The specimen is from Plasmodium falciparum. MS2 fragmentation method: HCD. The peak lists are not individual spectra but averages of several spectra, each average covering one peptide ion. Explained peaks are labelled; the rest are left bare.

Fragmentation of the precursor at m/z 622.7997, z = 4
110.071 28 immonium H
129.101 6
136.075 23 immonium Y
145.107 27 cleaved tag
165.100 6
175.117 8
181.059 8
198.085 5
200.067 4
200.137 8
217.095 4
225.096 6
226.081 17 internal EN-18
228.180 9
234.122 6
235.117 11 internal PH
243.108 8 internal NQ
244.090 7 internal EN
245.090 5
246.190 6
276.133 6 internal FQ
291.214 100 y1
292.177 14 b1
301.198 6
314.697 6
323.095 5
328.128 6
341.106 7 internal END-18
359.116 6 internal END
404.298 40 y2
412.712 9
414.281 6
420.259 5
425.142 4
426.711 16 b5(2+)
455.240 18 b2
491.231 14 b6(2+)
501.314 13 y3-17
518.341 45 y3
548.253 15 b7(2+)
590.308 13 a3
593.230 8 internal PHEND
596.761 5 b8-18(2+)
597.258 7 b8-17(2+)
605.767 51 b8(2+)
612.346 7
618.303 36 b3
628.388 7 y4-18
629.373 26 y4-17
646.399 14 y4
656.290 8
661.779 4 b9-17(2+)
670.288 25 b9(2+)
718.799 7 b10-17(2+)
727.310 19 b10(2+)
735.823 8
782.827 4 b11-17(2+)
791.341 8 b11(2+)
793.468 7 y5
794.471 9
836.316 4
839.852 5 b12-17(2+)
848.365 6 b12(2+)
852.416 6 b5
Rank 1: (itraq4)-FYYPHENDENQNFQNLK(itraq4) (near certain)
Formula: C107[13C]6H158N28[15N]2O34 | Backbone bonds with an ion: 15 of 16 | Order taken from the database: P4-H5